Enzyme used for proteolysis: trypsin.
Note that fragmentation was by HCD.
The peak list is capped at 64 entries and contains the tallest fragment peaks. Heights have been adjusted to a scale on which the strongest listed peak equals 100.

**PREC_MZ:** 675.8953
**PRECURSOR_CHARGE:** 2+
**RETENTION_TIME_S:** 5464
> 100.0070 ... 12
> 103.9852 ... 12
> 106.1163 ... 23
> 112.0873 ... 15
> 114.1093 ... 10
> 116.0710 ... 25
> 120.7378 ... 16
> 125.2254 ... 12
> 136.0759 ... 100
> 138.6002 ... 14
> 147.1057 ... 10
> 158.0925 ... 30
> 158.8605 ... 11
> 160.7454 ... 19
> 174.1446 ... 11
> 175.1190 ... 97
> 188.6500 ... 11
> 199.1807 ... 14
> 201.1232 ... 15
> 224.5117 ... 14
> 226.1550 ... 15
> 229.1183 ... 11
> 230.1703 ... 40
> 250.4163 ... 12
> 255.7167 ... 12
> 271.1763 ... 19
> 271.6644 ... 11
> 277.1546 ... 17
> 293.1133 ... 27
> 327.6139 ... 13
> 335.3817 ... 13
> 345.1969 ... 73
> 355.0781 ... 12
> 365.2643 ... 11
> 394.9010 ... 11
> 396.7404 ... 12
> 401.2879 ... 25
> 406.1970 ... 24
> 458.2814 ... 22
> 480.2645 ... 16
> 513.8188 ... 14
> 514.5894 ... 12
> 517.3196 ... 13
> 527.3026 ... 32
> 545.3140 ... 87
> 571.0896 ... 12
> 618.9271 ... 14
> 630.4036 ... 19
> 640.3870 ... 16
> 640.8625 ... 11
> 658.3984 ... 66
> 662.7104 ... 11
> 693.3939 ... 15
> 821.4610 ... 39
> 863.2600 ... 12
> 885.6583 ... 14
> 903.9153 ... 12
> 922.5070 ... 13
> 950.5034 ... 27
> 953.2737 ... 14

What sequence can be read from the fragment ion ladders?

Neutral mass 1349.776 Da (precursor m/z 675.8953, 2+).

Here is the y series, read from the C-terminus and starting from water plus a proton (19.018):
y1 175.1190: +156.1012 = R
y3 401.2879: +226.1689 = possibly L/I + L/I
y5 693.3939: +292.1060 = possibly E + Y (order not shown)
How far from the last y ion to MH+? 657.39 = a gap, not read here

With a proton (1.007) as the starting point, the b ladder from the N-terminus reads:
b1 345.1969: +344.1896 = D with the terminal +229.16
b2 458.2814: +113.0845 = L/I
b3 545.3140: +87.0326 = S
b4 658.3984: +113.0844 = L/I
b5 821.4610: +163.0626 = Y
b6 950.5034: +129.0424 = E
End of the b ladder to MH+ - H2O: 382.27 = a gap, not read here

These steps get as far as (tmt)-DLSLYE[gap 226.1689]R, leaving the gaps open. Mass does not tell L from I, so L stands for either.

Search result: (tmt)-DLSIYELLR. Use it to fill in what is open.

226.1689 Da is LL, whose residues add up to 226.168.
The peptide's calculated mass is 1349.776 Da.

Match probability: 99%
Marked peaks:
y1	175.12
y3	401.29
y5	693.39
b1	345.20
b2	458.28
b3	545.31
b4	658.40
b5	821.46
b6	950.50
y1-NH3	158.09
y2-NH3	271.18
b3-H2O	527.30
b4-H2O	640.39
a3	517.32
a4	630.40
a6	922.51
int. LS	201.12
int. IY	277.15
int. YE	293.11
int. IYE	406.20
R-NH3 immonium	112.09
Y immonium	136.08
cleaved tag	230.17